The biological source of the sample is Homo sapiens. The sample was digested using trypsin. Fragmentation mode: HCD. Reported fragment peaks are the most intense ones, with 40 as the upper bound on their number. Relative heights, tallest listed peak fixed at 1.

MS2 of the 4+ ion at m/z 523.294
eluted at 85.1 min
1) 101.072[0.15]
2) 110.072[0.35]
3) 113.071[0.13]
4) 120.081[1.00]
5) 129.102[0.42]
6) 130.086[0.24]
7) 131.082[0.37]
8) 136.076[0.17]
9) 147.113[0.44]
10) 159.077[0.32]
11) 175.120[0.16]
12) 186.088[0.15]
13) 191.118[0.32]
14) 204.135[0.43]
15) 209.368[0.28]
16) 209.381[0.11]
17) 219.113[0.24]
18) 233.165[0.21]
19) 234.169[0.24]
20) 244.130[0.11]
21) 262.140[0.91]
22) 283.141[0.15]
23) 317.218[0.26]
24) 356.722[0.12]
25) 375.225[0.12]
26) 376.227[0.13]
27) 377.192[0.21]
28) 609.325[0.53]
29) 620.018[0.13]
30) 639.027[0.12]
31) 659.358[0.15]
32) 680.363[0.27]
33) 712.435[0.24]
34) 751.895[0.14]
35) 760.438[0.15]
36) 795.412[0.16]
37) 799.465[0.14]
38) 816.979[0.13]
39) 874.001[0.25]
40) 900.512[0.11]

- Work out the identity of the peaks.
  147.11 [y1 +K]; 204.14 [y2 +G]; 317.22 [y3 +I]; 712.44 [y7]; 356.72 [y7^2]; 799.47 [y8 +S]; 900.51 [y9 +T]; 760.44 [y14^2]; 816.98 [y15^2 +L]; 874.00 [y16^2 +N]; 159.08 [b2 +AS]; 795.41 [b15^2]; 129.10 [y1-H2O]; 130.09 [y1-NH3]; 131.08 [a2]; 283.14 [internal-PNA]; 101.07 [immonium Q]; 110.07 [immonium H]

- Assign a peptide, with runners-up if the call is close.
  ASGQNLNLRVHTSPNAIIGK
Reliability: 0.99
Alternatives: nothing close

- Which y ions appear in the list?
  y1, y2, y3, y7, y8, y9, y14, y15 and y16.

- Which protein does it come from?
  Protein-glutamine gamma-glutamyltransferase K (TGM1, P22735), residues 200 to 219.

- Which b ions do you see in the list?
  b2 and b15.